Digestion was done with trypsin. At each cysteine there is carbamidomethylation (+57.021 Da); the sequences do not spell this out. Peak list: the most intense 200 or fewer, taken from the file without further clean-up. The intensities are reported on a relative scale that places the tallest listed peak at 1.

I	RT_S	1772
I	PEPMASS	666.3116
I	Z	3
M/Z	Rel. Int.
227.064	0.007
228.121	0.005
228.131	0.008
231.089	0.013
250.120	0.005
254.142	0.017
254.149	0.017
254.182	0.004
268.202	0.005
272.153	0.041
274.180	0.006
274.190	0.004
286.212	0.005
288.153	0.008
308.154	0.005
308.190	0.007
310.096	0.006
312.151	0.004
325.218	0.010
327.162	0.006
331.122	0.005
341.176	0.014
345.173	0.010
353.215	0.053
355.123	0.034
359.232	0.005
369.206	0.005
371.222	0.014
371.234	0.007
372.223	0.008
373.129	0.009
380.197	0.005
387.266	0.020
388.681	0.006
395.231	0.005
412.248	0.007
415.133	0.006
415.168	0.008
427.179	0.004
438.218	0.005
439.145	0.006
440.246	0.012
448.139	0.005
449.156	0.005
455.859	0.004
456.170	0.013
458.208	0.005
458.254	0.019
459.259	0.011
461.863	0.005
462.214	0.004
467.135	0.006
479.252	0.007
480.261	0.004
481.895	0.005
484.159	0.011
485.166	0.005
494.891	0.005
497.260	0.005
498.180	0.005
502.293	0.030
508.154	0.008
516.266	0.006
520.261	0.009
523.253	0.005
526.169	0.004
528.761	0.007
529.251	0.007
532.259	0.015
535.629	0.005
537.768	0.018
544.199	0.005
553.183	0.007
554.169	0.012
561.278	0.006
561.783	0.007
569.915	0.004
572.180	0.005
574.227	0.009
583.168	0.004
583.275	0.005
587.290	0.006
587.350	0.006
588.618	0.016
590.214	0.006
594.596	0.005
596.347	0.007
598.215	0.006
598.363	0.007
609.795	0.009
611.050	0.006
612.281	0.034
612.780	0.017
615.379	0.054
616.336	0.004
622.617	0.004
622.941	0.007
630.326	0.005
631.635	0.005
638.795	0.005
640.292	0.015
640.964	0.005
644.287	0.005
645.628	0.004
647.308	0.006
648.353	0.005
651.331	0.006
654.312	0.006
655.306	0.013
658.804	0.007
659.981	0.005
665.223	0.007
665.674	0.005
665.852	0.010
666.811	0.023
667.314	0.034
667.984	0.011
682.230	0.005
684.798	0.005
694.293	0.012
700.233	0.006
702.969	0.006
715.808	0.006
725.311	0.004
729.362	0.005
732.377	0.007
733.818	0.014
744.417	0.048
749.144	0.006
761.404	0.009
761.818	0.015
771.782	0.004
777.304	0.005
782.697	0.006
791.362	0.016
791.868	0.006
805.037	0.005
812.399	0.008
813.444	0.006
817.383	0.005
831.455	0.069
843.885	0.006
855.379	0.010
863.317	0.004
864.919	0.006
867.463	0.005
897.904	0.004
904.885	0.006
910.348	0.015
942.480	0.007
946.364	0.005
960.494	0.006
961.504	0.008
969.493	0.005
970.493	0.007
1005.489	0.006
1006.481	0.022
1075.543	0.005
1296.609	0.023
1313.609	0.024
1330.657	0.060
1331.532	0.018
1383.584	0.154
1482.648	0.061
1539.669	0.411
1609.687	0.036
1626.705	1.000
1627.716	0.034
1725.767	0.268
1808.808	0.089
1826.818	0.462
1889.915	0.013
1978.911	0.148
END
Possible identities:
#1 GITVSGVCCTSNEVAMRR, probability 0.90
PTMs: only the fixed ones
Error: -7.9 ppm
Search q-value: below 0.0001
Residues whose order the peaks leave open: T10-S11, E13-R18
Annotated peaks: [(761.404, "y6"), (438.218, "y7++ +N"), (532.259, "y9++ +TS"), (612.281, "y10++ +C"), (1383.584, "y11 +C"), (1482.648, "y12 +V"), (1539.669, "y13 +G"), (1626.705, "y14 +S"), (1725.767, "y15 +V"), (1826.818, "y16 +T"), (647.308, "y17+++ +I"), (272.153, "b3 +GIT"), (371.222, "b4 +V"), (458.254, "b5 +S"), (516.266, "y4-NH3"), (523.253, "y9-H2O++"), (761.818, "y13-NH3++"), (1609.687, "y14-NH3"), (1808.808, "y16-H2O"), (254.149, "b3-H2O"), (353.215, "b4-H2O"), (440.246, "b5-H2O"), (497.260, "b6-H2O"), (288.153, "int. TVS"), (331.122, "int. SNE"), (345.173, "int. TVSG"), (372.223, "b4 M+1"), (459.259, "b5 M+1"), (612.780, "y10++ M+1"), (1627.716, "y14 M+1")]